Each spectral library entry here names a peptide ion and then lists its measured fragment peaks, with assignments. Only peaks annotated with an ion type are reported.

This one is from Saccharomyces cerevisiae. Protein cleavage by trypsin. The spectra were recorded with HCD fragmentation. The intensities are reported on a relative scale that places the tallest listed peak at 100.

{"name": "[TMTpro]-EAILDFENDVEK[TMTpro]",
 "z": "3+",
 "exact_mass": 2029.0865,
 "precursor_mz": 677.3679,
 "MZ": [120.080, 229.117, 230.076, 235.107, 249.122, 263.102, 277.117, 305.214, 341.108, 359.119, 434.256, 451.319, 505.293, 506.187, 562.352, 580.362, 590.382, 618.377, 679.430, 731.461, 794.457, 846.488, 908.499, 993.556, 1122.599, 1351.670],
 "abundance": [41, 11, 7, 12, 4, 6, 9, 9, 5, 6, 14, 47, 36, 6, 10, 67, 8, 66, 21, 29, 9, 100, 9, 14, 8, 5],
 "label": ["imm. F", "int. LD", "int. ND", "int. DF-28", "int. FE-28", "int. DF", "int. FE", "cleaved tag", "int. END-18", "int. END", "b1", "y1", "b2", "int. DFEN", "y2-18", "y2", "a3", "b3", "y3", "b4", "y4", "b5", "y5", "b6", "b7", "b9"]}
Posterior probability: 99%

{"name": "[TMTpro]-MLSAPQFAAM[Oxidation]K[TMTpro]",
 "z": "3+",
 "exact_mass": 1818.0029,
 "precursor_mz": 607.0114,
 "MZ": [120.081, 198.123, 226.118, 305.214, 373.187, 436.255, 451.320, 534.358, 549.339, 598.356, 605.395, 618.361, 636.371, 669.393, 676.432, 689.397, 707.409, 740.430, 932.520],
 "abundance": [37, 9, 54, 23, 8, 17, 82, 23, 15, 21, 26, 21, 39, 22, 12, 20, 100, 17, 37],
 "label": ["imm. F", "int. PQ-28", "int. PQ", "cleaved tag", "int. PQF", "b1", "y1", "y2-64", "b2", "y2", "y3-64", "b3-18", "b3", "y3", "y4-64", "b4-18", "b4", "y4", "b6"]}
Posterior probability: 99%

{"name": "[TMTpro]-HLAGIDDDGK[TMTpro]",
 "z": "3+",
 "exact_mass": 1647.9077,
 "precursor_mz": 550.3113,
 "MZ": [143.118, 171.112, 203.066, 221.640, 231.061, 242.149, 278.182, 305.214, 313.700, 342.211, 414.278, 442.273, 451.320, 456.267, 508.341, 527.363, 555.357, 623.368, 626.394, 683.415, 738.395, 835.411, 853.421, 1023.526],
 "abundance": [8, 3, 3, 20, 5, 5, 29, 13, 24, 48, 11, 100, 19, 6, 42, 5, 17, 19, 15, 25, 19, 6, 33, 7],
 "label": ["int. GI-28", "int. GI", "int. DD-28", "b1^2", "int. DD", "int. LAG", "b2^2", "cleaved tag", "b3^2", "b4^2", "a1", "b1", "y1", "b6^2", "y2", "a2", "b2", "y3", "b3", "b4", "y4", "y5-18", "y5", "y7"]}
Posterior probability: 99%

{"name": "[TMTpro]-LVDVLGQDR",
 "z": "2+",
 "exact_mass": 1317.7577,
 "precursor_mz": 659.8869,
 "MZ": [175.119, 273.120, 305.215, 390.304, 418.299, 458.200, 475.226, 517.368, 632.395, 687.379, 731.463, 802.406, 844.547, 901.474, 901.571, 1144.646],
 "abundance": [53, 9, 15, 10, 27, 9, 11, 8, 49, 100, 32, 12, 14, 24, 7, 11],
 "label": ["y1", "y2-17", "cleaved tag", "a1", "b1", "y4-17", "y4", "b2", "b3", "y6", "b4", "y7", "b5", "y8", "b6", "b8"]}
Posterior probability: 99%